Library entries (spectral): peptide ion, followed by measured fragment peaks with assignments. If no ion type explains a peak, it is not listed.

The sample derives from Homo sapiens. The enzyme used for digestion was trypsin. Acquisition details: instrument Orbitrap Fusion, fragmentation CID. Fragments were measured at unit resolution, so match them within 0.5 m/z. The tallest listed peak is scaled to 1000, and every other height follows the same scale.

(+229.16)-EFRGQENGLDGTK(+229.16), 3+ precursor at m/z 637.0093
376.28 118 y1
377.28 39 y1 iso1
477.42 33 y2
488.65 99 b6^2
516.43 38 y3-18
534.35 729 y3
535.34 164 y3 iso1
545.91 76 b7^2
645.29 110 b3-17
646.23 49 b3-17 iso1
649.30 160 y4
650.38 41 y4 iso1
679.73 99 b10-18^2 or b10-17^2
688.53 1000 b10^2
776.14 114 y12^2
819.58 40 y6
830.48 31 b5-17
933.49 40 y7
Match confidence: secure

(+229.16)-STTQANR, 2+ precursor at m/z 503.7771
175.04 109 y1
272.09 64 y2-17
317.15 67 b1
343.13 36 y3-17
360.20 27 y3
418.25 60 b2
491.26 31 a3
495.03 1000 precursor-18^2
519.29 86 b3
520.27 23 b3 iso1
589.23 61 y5
629.33 47 b4-18
647.33 241 b4
648.32 71 b4 iso1
690.36 123 y6
691.32 41 y6 iso1
718.38 214 b5
719.37 66 b5 iso1
804.42 24 a6
832.41 210 b6
833.39 97 b6 iso1
Match confidence: secure